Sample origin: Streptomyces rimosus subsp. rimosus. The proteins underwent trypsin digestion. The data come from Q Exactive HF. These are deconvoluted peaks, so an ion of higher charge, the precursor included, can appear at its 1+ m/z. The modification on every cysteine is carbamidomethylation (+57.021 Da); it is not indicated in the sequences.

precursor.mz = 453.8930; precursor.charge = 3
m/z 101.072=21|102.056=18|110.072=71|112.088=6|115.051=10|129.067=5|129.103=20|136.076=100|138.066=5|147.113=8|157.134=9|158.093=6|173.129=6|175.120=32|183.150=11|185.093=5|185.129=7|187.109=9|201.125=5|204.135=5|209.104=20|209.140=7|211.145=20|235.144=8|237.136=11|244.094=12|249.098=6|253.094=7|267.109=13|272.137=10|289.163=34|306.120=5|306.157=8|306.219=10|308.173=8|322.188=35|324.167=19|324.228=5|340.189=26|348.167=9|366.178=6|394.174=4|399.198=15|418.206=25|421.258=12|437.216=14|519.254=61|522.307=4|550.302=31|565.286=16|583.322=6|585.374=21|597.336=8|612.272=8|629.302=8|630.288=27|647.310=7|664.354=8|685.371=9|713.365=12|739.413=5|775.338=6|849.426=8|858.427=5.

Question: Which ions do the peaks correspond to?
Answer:
- 101.072: Imm-Q
- 102.056: Imm-E
- 110.072: Imm-H
- 112.088: Imm-R-NH3
- 136.076: Imm-Y
- 157.134: a(2)
- 158.093: y(1)-NH3
- 175.120: y(1)
- 185.129: b(2)
- 209.104: internal-AH
- 209.140: internal-HV-CO
- 237.136: internal-HV
- 244.094: internal-EN
- 272.137: y(2)-NH3
- 289.163: y(2)
- 308.173: internal-AHV
- 322.188: b(3)
- 348.167: internal-HVE-H2O
- 366.178: internal-HVE
- 418.206: y(3)
- 421.258: b(4)
- 437.216: internal-AHVE
- 519.254: y(4)
- 522.307: a(5)
- 550.302: b(5)
- 629.302: y(5)-H2O
- 630.288: y(5)-NH3
- 647.310: y(5)
- 685.371: a(6)
- 713.365: b(6)

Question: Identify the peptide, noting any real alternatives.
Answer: IAHVEYQTENR
How sure: confident

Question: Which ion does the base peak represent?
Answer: m/z 136.076 is due to Imm-Y, that is, the immonium ion of tyrosine.